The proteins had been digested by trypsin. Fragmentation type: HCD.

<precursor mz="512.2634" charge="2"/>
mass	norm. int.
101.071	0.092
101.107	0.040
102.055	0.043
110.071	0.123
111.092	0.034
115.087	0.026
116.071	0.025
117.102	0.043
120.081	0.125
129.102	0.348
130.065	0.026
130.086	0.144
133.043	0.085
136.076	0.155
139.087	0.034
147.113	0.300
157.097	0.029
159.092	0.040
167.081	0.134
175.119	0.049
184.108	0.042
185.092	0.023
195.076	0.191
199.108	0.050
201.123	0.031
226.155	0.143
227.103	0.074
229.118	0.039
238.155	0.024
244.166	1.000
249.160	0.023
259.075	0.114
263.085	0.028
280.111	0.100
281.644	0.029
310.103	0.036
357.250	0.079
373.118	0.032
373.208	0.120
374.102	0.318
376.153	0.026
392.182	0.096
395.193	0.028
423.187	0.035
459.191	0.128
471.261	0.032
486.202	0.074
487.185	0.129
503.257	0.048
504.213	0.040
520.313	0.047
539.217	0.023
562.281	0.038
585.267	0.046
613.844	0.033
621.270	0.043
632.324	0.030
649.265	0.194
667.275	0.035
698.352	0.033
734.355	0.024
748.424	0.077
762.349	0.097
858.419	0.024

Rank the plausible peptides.
QM[Oxidation]N[Deamidated]LYIPK
P(correct): 0.99

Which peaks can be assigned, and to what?
101.07 a1, 101.11 immonium K, 129.10 y1-H2O, 130.09 y1-NH3, 136.08 immonium Y, 147.11 y1, 201.12 internal N[Deamidated]L-CO, 226.16 y2-H2O, 229.12 internal N[Deamidated]L, 244.17 y2, 259.08 b2-NH3, 357.25 y3, 373.12 b3-H2O, 374.10 b3-NH3, 376.15 internal M[Oxidation]N[Deamidated]L, 392.18 internal N[Deamidated]LY, 486.20 b4-H2O, 487.19 b4-NH3, 503.26 prec-H2O 2+, 504.21 b4, 520.31 y4, 539.22 internal M[Oxidation]N[Deamidated]LY, 649.27 b5-H2O, 667.28 b5, 748.42 y6, 762.35 b6-H2O